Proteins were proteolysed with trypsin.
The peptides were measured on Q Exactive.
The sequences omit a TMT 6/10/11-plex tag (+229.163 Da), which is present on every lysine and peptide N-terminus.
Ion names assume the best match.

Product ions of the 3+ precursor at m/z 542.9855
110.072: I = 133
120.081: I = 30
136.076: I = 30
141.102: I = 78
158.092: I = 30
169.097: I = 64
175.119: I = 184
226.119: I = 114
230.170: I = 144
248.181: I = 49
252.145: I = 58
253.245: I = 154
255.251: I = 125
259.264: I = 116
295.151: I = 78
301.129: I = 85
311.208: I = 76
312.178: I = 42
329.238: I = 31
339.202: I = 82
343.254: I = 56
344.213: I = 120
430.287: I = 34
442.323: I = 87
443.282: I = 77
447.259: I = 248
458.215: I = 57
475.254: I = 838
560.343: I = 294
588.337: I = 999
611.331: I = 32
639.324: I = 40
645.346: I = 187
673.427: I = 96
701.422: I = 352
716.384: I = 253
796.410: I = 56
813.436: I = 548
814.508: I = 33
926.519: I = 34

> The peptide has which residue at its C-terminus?
It is arginine (R).

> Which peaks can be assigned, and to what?
175.119 y1
312.178 y2
645.346 y5
716.384 y6
813.436 y7
926.519 y8
344.213 b2
475.254 b3
588.337 b4
701.422 b5
814.508 b6
158.092 y1-NH3
295.151 y2-NH3
458.215 y3-NH3
796.410 y7-NH3
447.259 a3
560.343 a4
673.427 a5
141.102 int PA-CO
169.097 int PA
226.119 int PAG
301.129 int YH
339.202 int LPAG
639.324 int PAGIYH
110.072 imm H
136.076 imm Y
230.170 cleaved tag

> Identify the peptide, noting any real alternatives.
GGMIILPAGIYHR
Confidence: very high
Competing matches: none in contention

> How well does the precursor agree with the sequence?
Calculation gives m/z 542.9832, hence an error of +4.2 ppm.

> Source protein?
Acireductone dioxygenase (KIW84_065540, A0A9D4WFT0, Pisum sativum), residues 131 to 143.